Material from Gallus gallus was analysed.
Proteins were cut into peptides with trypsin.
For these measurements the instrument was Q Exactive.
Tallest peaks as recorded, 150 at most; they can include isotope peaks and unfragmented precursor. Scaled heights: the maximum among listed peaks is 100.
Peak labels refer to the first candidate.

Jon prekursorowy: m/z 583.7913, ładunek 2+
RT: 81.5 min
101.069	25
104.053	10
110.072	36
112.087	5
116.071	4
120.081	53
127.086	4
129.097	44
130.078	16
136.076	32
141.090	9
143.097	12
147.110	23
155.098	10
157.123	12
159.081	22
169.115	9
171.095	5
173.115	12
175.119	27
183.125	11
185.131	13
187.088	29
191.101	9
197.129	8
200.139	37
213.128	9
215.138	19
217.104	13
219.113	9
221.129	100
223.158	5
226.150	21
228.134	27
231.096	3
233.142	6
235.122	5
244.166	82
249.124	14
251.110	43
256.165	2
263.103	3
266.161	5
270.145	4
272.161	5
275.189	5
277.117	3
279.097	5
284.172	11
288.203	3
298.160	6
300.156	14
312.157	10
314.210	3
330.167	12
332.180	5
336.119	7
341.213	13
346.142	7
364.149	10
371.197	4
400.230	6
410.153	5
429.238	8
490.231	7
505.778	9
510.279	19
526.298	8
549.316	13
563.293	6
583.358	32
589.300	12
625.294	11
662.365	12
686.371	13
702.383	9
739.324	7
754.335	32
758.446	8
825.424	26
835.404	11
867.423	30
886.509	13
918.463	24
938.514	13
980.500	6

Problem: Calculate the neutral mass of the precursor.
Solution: 1165.568 Da, i.e. (m/z − 1.00728) × 2.

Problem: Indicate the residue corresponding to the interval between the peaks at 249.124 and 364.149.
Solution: Observed difference: 115.025. Matching residue: aspartate (D). Residue mass: 115.027.

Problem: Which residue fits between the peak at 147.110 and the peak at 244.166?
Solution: Spacing 97.056 -> proline (P), residue mass 97.053.

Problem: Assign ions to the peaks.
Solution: 147.110: y1; 244.166: y2; 490.231: y4; 589.300: y5; 702.383: y6; 918.463: y8; 249.124: b2; 364.149: b3; 346.142: b3-18; 221.129: a2; 312.157: internal DTI-18; 314.210: internal TIV; 330.167: internal DTI; 104.053: imm(M); 120.081: imm(F)

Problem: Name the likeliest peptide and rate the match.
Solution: TFDTIVMDPK (secure)

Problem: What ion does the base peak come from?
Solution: The peak at m/z 221.129 is the ion a2, which here means the first 2 residues (TF), charge 1+, minus CO.

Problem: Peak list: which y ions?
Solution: y1, y2, y4, y5, y6 and y8.